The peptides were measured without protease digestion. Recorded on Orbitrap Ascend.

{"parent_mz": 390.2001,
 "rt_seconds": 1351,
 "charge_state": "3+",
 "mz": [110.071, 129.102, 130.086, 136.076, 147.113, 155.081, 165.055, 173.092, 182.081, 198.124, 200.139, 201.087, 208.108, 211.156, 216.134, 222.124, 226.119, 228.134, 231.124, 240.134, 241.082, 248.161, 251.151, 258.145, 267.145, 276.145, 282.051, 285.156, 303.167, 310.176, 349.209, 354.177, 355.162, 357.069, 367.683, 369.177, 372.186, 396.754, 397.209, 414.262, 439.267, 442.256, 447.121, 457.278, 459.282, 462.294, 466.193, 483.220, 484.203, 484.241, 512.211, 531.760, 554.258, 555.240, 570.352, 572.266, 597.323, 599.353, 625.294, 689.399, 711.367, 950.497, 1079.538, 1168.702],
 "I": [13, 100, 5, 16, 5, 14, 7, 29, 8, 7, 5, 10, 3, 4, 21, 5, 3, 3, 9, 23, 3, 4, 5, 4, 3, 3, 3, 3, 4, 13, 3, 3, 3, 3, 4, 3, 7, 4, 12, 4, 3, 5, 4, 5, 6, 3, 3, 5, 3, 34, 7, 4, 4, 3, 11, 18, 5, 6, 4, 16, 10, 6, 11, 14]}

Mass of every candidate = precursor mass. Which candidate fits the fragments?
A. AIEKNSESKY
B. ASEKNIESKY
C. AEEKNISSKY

C: AEEKNISSKY. The b and y ion matches total 3 for A, 3 for B and 8 for C.

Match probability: 0.99
Ions assigned:
182.081  y1 +Y
310.176  y2 +K
397.209  y3 +S
484.241  y4 +S
597.323  y5 +I
711.367  y6 +N
201.087  b2 +AE
572.266  b5 +EKN
950.497  y8-H2O
1079.538  y9-H2O
554.258  b5-H2O
555.240  b5-NH3
173.092  a2
285.156  internal SSK-H2O
303.167  internal SSK
354.177  internal EKN-H2O
372.186  internal EKN
136.076  immonium Y